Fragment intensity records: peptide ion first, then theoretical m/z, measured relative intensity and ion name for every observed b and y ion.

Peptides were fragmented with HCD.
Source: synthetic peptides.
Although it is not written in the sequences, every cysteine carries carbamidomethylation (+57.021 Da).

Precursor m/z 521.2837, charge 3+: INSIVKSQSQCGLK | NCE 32
147.11 [17] = y1
228.13 [31] = b2
315.17 [28] = b3
317.22 [7] = y3
477.25 [13] = y4
518.27 [57] = y9²⁺
567.80 [69] = y10²⁺
605.31 [8] = y5
624.34 [18] = y11²⁺
667.86 [99] = y12²⁺
692.34 [28] = y6
724.88 [100] = y13²⁺
820.40 [16] = y7
907.43 [97] = y8
1035.53 [43] = y9
1134.59 [21] = y10

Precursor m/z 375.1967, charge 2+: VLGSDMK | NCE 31
147.11 [29] = y1
213.16 [16] = b2
270.18 [1] = b3
278.15 [74] = y2
393.18 [11] = y3
480.21 [10] = y4
537.23 [100] = y5
650.32 [50] = y6

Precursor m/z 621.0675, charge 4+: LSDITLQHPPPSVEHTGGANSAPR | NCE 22
175.12 [1] = y1
201.12 [29] = b2
316.15 [15] = b3
415.71 [1] = y9²⁺
429.23 [7] = b4
430.24 [2] = y4
454.75 [1] = b8²⁺
484.24 [2] = y10²⁺
503.27 [1] = b9²⁺
525.26 [8] = y16³⁺
530.28 [3] = b5
551.29 [2] = b15³⁺
570.95 [6] = y17³⁺
584.97 [1] = b16³⁺
613.63 [7] = y18³⁺
643.37 [1] = b6
651.33 [14] = y19³⁺
672.34 [2] = y7
685.01 [62] = y20³⁺
690.34 [2] = y14²⁺
722.71 [20] = y21³⁺
729.36 [5] = y8
738.86 [3] = y15²⁺
761.05 [100] = y22³⁺
787.39 [13] = y16²⁺
790.06 [74] = y23³⁺
830.41 [3] = y9
855.92 [2] = y17²⁺
908.48 [2] = b8

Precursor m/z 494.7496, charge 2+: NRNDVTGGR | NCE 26
175.12 [27] = y1
390.21 [13] = y4
489.28 [100] = y5
500.22 [86] = b4
599.29 [12] = b5
604.30 [13] = y6
700.34 [14] = b6
718.35 [37] = y7
814.38 [15] = b8

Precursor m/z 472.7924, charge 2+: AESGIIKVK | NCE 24
147.11 [6] = y1
201.09 [57] = b2
246.18 [4] = y2
288.12 [9] = b3
300.73 [1] = y5²⁺
329.24 [1] = y6²⁺
345.14 [3] = b4
372.75 [44] = y7²⁺
374.28 [6] = y3
437.27 [16] = y8²⁺
458.22 [6] = b5
487.36 [14] = y4
571.31 [2] = b6
600.44 [5] = y5
657.47 [21] = y6
699.40 [1] = b7
744.50 [100] = y7
798.47 [9] = b8
873.54 [3] = y8

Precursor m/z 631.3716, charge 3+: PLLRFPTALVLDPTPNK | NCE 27
147.11 [19] = y1
211.14 [12] = b2
261.16 [7] = y2
278.66 [8] = y5²⁺
358.21 [24] = y3
413.25 [11] = b7²⁺
448.77 [47] = b8²⁺
505.31 [79] = b9²⁺
554.85 [45] = b10²⁺
556.31 [100] = y5
611.39 [10] = b11²⁺
668.90 [18] = b12²⁺
671.34 [45] = y6
784.42 [86] = y7
841.49 [22] = y15²⁺
883.49 [40] = y8
896.54 [54] = b8
898.03 [23] = y16²⁺
996.57 [13] = y9
1009.62 [59] = b9
1108.69 [19] = b10

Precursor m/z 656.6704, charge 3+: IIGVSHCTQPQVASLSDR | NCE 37
175.12 [63] = y1
227.18 [20] = b2
284.20 [10] = b3
377.18 [16] = y3
486.76 [8] = y9²⁺
490.26 [5] = y4
577.29 [52] = y5
648.33 [100] = y6
747.40 [82] = y7
767.39 [7] = b7
875.46 [16] = y8
972.51 [89] = y9
996.49 [28] = b9
1100.57 [7] = y10
1201.62 [25] = y11
1361.65 [11] = y12

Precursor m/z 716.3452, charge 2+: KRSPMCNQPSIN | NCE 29
133.06 [21] = y1
246.14 [17] = y2
285.20 [8] = b2
372.24 [7] = b3
430.23 [61] = y4
437.70 [4] = b7²⁺
501.73 [27] = b8²⁺
550.26 [11] = b9²⁺
593.78 [43] = b10²⁺
600.33 [6] = b5
650.32 [100] = b11²⁺
874.40 [9] = b7
1002.46 [70] = b8
1186.55 [7] = b10
1303.59 [13] = y11

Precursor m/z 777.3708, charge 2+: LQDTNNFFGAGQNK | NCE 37
147.11 [11] = y1
242.15 [48] = b2
261.16 [59] = y2
357.18 [20] = b3
389.21 [9] = y3
446.24 [72] = y4
458.22 [4] = b4
517.27 [32] = y5
572.27 [2] = b5
574.29 [100] = y6
721.36 [65] = y7
833.38 [2] = b7
868.43 [24] = y8
982.47 [12] = y9
1096.52 [9] = y10
1197.56 [8] = y11
1312.59 [15] = y12

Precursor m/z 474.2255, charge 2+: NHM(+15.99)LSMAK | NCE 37
147.11 [88] = y1
218.15 [60] = y2
252.11 [100] = b2
300.13 [9] = b5²⁺
349.19 [20] = y3
399.14 [25] = b3
417.20 [17] = y7²⁺
436.22 [28] = y4
512.23 [13] = b4
549.31 [29] = y5
599.26 [15] = b5
696.34 [17] = y6

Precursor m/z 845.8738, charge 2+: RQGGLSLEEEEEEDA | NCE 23
205.08 [38] = y2
285.17 [15] = b2
334.12 [33] = y3
342.19 [6] = b3
399.21 [6] = b4
421.23 [4] = b8²⁺
463.17 [17] = y4
485.75 [10] = b9²⁺
512.29 [54] = b5
550.27 [30] = b10²⁺
592.21 [14] = y5
599.33 [30] = b6
614.79 [56] = b11²⁺
679.32 [69] = b12²⁺
712.41 [81] = b7
721.25 [10] = y6
743.84 [49] = b13²⁺
801.35 [60] = b14²⁺
841.45 [100] = b8
850.29 [9] = y7
970.50 [80] = b9
979.34 [9] = y8
1092.42 [4] = y9
1099.54 [93] = b10
1179.45 [4] = y10
1228.58 [96] = b11
1357.62 [66] = b12
1406.58 [3] = y13
1486.67 [23] = b13